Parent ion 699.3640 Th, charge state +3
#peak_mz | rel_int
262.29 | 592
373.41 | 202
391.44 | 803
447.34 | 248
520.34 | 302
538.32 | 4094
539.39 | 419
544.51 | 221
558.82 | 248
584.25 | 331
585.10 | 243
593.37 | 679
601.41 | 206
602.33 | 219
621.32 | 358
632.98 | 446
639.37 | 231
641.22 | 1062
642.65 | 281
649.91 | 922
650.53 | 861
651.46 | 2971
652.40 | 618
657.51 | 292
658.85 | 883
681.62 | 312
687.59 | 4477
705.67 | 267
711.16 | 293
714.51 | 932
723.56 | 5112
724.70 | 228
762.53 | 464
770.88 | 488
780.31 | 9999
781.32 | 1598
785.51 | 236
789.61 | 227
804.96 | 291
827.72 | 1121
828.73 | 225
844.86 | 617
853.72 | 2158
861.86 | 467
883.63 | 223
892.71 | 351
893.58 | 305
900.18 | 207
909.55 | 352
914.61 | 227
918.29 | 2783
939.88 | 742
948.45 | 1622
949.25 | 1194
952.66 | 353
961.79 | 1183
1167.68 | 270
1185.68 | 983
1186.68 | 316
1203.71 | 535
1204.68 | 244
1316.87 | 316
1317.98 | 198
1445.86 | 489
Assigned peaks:
| m/z | ion |
|---|---|
| 262.29 | y2+ |
| 447.34 | y7++ |
| 520.34 | y4-H2O+ |
| 538.32 | y4+ |
| 539.39 | y4+ isotope |
| 544.51 | b5+ |
| 558.82 | b10++ |
| 593.37 | b11-H2O++ |
| 602.33 | b11++ |
| 639.37 | b6-H2O+ |
| 649.91 | b12-H2O++ |
| 651.46 | y5+ |
| 652.40 | y5+ isotope |
| 657.51 | b6+ |
| 658.85 | b12++ |
| 714.51 | b13-H2O++ |
| 723.56 | b13++ |
| 762.53 | y6-H2O+ |
| 780.31 | b14++ or y6+ |
| 785.51 | b7+ |
| 827.72 | y14++ |
| 853.72 | b15++ |
| 914.61 | b8+ |
| 918.29 | b16++ |
| 948.45 | y16++ |
| 952.66 | b17-H2O++ |
| 961.79 | b17++ |
| 1185.68 | b11-H2O+ |
| 1203.71 | b11+ |
| 1204.68 | b11+ isotope |
| 1316.87 | b12+ |
| 1317.98 | b12+ isotope |
| 1445.86 | b13+ |
Best hit: SILETLKEDSSIEIFESR
Match confidence: 0.99
Mods: none | Matched intensity: 70% | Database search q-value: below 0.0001 | Precursor neutral mass: 2095.070 Da

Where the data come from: Organisms in this study: Bathymodiolus thermophilus and Bathymodiolus azoricus. Sample conditions: material: gill tissue. The protein sample was treated with trypsin for digestion. Fragment tolerance: 0.5 m/z.